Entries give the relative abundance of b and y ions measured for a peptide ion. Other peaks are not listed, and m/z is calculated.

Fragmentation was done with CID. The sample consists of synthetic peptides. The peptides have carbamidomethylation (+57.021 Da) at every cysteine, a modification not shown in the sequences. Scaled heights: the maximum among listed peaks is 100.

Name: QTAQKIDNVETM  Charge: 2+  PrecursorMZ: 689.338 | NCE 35
230.114 8 b2
251.106 53 y2
301.151 5 b3
380.149 29 y3
429.209 18 b4
475.237 5 y8^2+
479.217 11 y4
499.767 13 b9^2+
539.266 13 y9^2+
557.304 21 b5
564.288 42 b10^2+
574.784 42 y10^2+
593.260 29 y5
614.812 100 b11^2+
625.308 21 y11^2+
670.388 34 b6
708.287 16 y6
785.415 29 b7
821.371 13 y7
899.458 18 b8
949.466 21 y8
998.527 95 b9
1077.525 11 y9
1127.569 76 b10
1148.562 18 y10

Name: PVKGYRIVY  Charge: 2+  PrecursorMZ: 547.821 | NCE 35
182.081 2 y1
197.128 13 b2
281.150 2 y2
325.223 5 b3
351.208 3 b6^2+
382.245 6 b4
385.713 4 y6^2+
394.234 5 y3
407.750 8 b7^2+
449.761 100 y7^2+
457.285 86 b8^2+
499.295 29 y8^2+
701.409 2 b6
713.398 23 y5
770.420 89 y6
814.493 4 b7
898.515 54 y7
913.562 7 b8
997.583 4 y8

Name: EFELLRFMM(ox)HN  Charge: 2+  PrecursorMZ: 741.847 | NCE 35
270.120 15 y2
406.161 8 b3
417.155 8 y3
482.728 8 y7^2+
519.245 8 b4
539.270 15 y8^2+
548.196 12 y4
603.792 19 y9^2+
607.291 15 b9^2+
632.329 12 b5
675.820 100 b10^2+
677.326 58 y10^2+
695.264 31 y5
788.430 23 b6
851.365 23 y6
935.499 15 b7
964.449 19 y7
1066.539 46 b8
1077.533 12 y8
1213.574 62 b9

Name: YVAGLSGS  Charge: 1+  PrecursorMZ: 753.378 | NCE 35
250.103 3 y3
263.139 1 b2
334.176 3 b3
363.187 17 y4
391.198 6 b4
420.209 23 y5
491.246 60 y6
504.282 100 b5
590.314 1 y7
591.314 59 b6
648.335 34 b7

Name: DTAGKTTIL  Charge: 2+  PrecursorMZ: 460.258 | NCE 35
132.102 7 y1
217.082 35 b2
245.186 10 y2
288.119 8 b3
338.169 1 b7^2+
345.140 5 b4
346.234 3 y3
352.221 5 y7^2+
394.711 35 b8^2+
402.745 6 y8^2+
447.281 16 y4
473.235 8 b5
574.283 3 b6
575.376 7 y5
632.398 51 y6
675.331 18 b7
703.435 89 y7
788.415 100 b8

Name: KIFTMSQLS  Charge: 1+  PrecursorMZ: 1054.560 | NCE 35
490.302 1 b4
621.343 10 b5
666.313 2 y6
708.375 15 b6
813.381 2 y7
836.433 28 b7
926.465 2 y8
949.518 100 b8

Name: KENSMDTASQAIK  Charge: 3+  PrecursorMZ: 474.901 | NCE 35
147.113 11 y1
230.114 3 b4^2+
258.145 7 b2
260.197 11 y2
273.666 8 y5^2+
295.634 7 b5^2+
309.184 9 y6^2+
331.234 8 y3
353.147 14 b6^2+
359.708 21 y7^2+
372.188 4 b3
403.671 43 b7^2+
417.222 23 y8^2+
439.190 48 b8^2+
459.293 34 y4
482.742 3 y9^2+
526.258 4 y10^2+
546.325 100 y5
582.253 21 b11^2+
583.280 14 y11^2+
590.260 22 b5
617.362 28 y6
638.796 95 b12^2+
647.801 5 y12^2+
705.287 18 b6
718.409 11 y7
806.335 7 b7
833.436 13 y8
877.372 4 b8

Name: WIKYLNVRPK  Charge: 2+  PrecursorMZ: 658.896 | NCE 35
244.166 9 y2
300.171 10 b2
400.267 9 y3
428.266 4 b3
445.266 9 y7^2+
499.335 9 y4
509.314 100 y8^2+
537.316 10 b8^2+
565.856 16 y9^2+
585.843 4 b9^2+
591.329 19 b4
613.378 30 y5
704.413 7 b5
726.462 43 y6
818.456 3 b6
889.525 87 y7
917.524 5 b7
1017.620 43 y8
1073.625 15 b8
1130.704 1 y9
1170.678 3 b9

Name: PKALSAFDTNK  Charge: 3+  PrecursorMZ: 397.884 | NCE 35
131.081 2 y2^2+
147.113 2 y1
226.155 9 b2
239.119 5 y4^2+
249.158 2 b5^2+
284.676 15 b6^2+
297.192 2 b3
312.653 78 y5^2+
348.172 10 y6^2+
358.211 16 b7^2+
362.203 33 y3
391.688 22 y7^2+
410.276 6 b4
415.724 27 b8^2+
466.248 2 b9^2+
477.230 100 y4
497.308 9 b5
523.269 8 b10^2+
547.796 6 y10^2+
568.345 34 b6
624.299 52 y5
695.336 7 y6
715.414 3 b7

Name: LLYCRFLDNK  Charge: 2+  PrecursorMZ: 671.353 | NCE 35
227.175 4 b2
261.156 33 y2
376.183 8 y3
390.239 1 b3
476.737 1 y7^2+
489.267 3 y4
541.279 2 b8^2+
550.269 3 b4
558.269 31 y8^2+
598.300 2 b9^2+
614.811 9 y9^2+
636.335 5 y5
706.370 5 b5
792.436 4 y6
853.439 7 b6
952.467 8 y7
966.523 25 b7
1081.550 100 b8
1115.530 17 y8
1195.593 11 b9

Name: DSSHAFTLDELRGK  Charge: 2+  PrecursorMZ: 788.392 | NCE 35
360.235 6 y3
373.659 2 b7^2+
427.157 17 b4
430.201 1 b8^2+
473.319 18 y4
487.714 2 b9^2+
498.194 37 b5
539.798 1 y9^2+
575.317 4 y10^2+
602.362 52 y5
608.778 3 b11^2+
643.846 37 y11^2+
645.263 28 b6
686.828 17 b12^2+
715.339 14 b13^2+
717.389 28 y6
730.878 100 y13^2+
746.310 16 b7
830.473 23 y7
859.394 12 b8
931.521 51 y8
974.421 37 b9
1078.589 78 y9
1103.464 12 b10
1149.626 47 y10
1216.548 6 b11
1286.685 2 y11
1372.649 3 b12
1373.717 2 y12
1429.671 2 b13

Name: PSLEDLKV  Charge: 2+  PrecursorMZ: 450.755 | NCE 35
185.092 8 b2
246.181 13 y2
298.176 4 b3
302.171 1 y5^2+
358.713 60 y6^2+
359.265 92 y3
392.216 19 b7^2+
427.219 15 b4
474.292 6 y4
542.246 100 b5
603.335 10 y5
655.330 22 b6
716.419 24 y6
783.425 19 b7
803.451 15 y7